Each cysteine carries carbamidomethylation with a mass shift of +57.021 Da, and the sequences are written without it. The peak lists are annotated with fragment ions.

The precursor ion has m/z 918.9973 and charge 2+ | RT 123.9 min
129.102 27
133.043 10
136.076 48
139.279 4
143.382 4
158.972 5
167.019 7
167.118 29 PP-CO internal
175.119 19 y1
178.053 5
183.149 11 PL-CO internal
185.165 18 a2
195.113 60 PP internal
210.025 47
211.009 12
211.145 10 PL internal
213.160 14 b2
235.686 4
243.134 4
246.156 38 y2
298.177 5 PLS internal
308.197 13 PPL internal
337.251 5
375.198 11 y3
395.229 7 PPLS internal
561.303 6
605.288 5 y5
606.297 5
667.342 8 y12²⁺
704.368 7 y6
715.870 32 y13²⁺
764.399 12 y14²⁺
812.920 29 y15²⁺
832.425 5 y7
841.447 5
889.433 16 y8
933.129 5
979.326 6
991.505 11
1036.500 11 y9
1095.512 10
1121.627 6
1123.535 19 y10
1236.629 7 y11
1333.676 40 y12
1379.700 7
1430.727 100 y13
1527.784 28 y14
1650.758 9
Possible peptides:
* LVPPPPLSFGQVTEEAR (confident, 99%)
Chemical formula: C84H133N21O25 | Theoretical neutral mass: 1835.9781 Da | Error: +1.0 ppm | Backbone bonds with an ion: 14 of 16 | Measured neutral mass: 1835.980 Da | Residues whose order the peaks leave open: L1-V2, T13-E14

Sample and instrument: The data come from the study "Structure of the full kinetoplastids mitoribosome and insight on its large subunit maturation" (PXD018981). The study covers Leishmania tarentolae and Trypanosoma cruzi cruzi. Digestion of the proteins employed trypsin. MS2 spectra: HCD, acquired on Q Exactive.